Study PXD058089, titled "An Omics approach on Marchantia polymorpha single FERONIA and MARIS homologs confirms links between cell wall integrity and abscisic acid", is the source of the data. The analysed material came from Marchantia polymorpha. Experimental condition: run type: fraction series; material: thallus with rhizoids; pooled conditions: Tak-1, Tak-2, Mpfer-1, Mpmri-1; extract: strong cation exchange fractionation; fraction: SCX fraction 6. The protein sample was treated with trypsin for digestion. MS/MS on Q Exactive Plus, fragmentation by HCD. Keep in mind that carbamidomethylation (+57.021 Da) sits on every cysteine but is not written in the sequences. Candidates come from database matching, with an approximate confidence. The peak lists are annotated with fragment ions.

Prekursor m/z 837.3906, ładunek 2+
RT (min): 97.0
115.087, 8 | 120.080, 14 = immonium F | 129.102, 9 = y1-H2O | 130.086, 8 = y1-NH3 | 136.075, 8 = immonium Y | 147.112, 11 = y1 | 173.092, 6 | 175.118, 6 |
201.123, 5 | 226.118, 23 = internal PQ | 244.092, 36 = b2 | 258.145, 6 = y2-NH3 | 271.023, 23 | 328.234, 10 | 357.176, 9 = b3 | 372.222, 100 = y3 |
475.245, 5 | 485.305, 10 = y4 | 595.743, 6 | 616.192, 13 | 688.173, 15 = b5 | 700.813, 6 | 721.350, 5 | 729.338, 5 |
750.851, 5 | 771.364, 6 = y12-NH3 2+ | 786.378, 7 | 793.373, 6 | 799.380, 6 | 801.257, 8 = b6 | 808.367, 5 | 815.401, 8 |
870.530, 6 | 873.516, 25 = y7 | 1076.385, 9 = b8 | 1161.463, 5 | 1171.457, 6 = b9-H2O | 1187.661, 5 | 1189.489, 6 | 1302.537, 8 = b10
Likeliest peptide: DQIYDIFQLLPQK + an iron(III) ion in place of three protons (+52.911 Da) (site open) [probable, 90%]
Taxon: Marchantia polymorpha
Measured neutral mass: 1672.767 Da